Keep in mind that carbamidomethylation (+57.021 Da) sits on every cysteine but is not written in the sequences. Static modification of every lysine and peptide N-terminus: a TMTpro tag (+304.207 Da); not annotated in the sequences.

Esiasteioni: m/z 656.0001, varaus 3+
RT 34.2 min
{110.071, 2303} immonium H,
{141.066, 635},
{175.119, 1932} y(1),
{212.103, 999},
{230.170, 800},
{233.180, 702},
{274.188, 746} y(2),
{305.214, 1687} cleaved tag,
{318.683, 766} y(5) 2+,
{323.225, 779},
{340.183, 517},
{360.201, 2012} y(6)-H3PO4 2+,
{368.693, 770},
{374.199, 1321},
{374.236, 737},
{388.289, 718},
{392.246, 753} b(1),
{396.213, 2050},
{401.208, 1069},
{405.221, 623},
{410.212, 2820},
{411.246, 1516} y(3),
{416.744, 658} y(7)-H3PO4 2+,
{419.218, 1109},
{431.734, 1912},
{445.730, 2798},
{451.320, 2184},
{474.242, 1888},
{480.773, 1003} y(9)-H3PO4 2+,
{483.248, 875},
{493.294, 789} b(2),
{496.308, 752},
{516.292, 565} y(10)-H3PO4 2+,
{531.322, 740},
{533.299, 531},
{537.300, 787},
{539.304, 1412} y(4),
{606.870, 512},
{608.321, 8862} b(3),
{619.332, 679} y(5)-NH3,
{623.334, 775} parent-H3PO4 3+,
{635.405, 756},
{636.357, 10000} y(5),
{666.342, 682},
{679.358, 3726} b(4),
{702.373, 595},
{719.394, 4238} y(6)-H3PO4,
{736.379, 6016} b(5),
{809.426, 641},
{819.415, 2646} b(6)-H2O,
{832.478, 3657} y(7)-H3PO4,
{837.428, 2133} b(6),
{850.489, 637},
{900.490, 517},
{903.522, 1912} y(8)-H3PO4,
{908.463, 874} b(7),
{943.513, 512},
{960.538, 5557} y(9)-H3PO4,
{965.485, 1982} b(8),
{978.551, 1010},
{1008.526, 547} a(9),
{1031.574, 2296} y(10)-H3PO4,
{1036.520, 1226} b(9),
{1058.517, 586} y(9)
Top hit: STDAGTAGALT[Phospho]PQHVR - fairly high, 90%
Mods: phosphorylation on T11; Calculated mass: 1964.9642 Da; Intensity explained: 68%; Bonds covered: 14 of 15; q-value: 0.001; Protein: Transcriptional coactivator YAP1 (YAP1, P46937); Position in protein: 109-124; Precursor neutral mass: 1964.978 Da

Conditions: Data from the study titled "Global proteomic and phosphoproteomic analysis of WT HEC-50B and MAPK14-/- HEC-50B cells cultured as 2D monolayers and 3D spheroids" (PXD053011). The sample was prepared from Homo sapiens. Recorded for this sample: strain: HEC-50B; material: cells; time: 12 days culture; extract: phosphopeptides (Fe-NTA enrichment); mixed conditions: wild type and MAPK14 knockout, 2D monolayer and 3D spheroid; fraction: 4. Proteolysis: trypsin. Data were collected with HCD fragmentation on Orbitrap Exploris 480.